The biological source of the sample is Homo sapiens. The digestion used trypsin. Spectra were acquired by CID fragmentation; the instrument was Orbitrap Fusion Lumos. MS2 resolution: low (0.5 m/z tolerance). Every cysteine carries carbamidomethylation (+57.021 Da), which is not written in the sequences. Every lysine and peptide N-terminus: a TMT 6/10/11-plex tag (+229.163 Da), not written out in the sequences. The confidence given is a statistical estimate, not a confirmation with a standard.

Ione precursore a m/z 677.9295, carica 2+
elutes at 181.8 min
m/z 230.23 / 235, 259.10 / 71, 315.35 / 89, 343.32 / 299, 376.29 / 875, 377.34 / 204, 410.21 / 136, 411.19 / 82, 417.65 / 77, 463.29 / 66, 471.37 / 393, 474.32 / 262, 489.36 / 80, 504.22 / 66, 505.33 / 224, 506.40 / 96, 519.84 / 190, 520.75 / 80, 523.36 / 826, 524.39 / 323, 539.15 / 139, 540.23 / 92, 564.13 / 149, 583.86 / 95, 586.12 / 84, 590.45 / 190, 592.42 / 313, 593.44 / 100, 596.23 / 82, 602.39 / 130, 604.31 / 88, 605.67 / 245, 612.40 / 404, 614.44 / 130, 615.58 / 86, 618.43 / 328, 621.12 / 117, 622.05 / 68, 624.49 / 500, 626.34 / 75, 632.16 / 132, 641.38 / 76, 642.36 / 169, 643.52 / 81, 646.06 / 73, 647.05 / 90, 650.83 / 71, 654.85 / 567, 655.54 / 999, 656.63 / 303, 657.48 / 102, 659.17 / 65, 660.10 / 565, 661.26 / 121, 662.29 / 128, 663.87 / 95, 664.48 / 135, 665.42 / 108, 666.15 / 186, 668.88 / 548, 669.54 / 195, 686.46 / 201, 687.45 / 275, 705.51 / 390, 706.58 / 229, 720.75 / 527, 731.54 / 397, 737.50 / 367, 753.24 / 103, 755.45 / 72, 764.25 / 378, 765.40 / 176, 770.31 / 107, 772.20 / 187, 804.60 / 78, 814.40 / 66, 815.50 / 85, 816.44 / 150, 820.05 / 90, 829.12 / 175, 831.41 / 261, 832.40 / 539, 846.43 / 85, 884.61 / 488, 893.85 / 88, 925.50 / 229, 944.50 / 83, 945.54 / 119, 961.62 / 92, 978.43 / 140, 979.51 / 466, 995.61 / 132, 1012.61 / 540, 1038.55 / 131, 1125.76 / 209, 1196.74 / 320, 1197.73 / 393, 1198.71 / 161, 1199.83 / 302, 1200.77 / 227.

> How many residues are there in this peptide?
It has 7 residues.

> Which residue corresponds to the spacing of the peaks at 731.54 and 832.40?
The gap amounts to 100.86; the matching residue is threonine (T) at residue mass 101.05.

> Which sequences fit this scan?
LQFLTFK
Assignment confidence: confident, 99%
Other possibilities: n/a

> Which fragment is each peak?
a1+ at 315.35 | b1+ at 343.32 | y1+ at 376.29 | y1+ iso1 at 377.34 | b2+ at 471.37 | y2-H2O+ at 505.33 | y2-H2O+ iso1 at 506.40 | y2+ at 523.36 | y2+ iso1 at 524.39 | a3+ at 590.45 | b3+ at 618.43 | y3+ at 624.49 | precursor-H2O++ at 668.88 | b4+ at 731.54 | y4+ at 737.50 | a5+ at 804.60 | b5-H2O+ at 814.40 | b5-NH3+ at 815.50 | b5+ at 832.40 | y5+ at 884.61 | b6-H2O+ at 961.62 | b6+ at 979.51 | y6-NH3+ at 995.61 | y6+ at 1012.61

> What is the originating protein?
Zinc finger protein 280B (ZNF280B, Q86YH2), residues 467 to 473.

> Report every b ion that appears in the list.
b1, b2, b3, b4, b5 and b6.

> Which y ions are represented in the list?
y1, y2, y3, y4, y5 and y6.

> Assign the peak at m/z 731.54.
The annotation at m/z 731.54 is b4+, which stands for the first 4 residues (LQFL), charge 1+.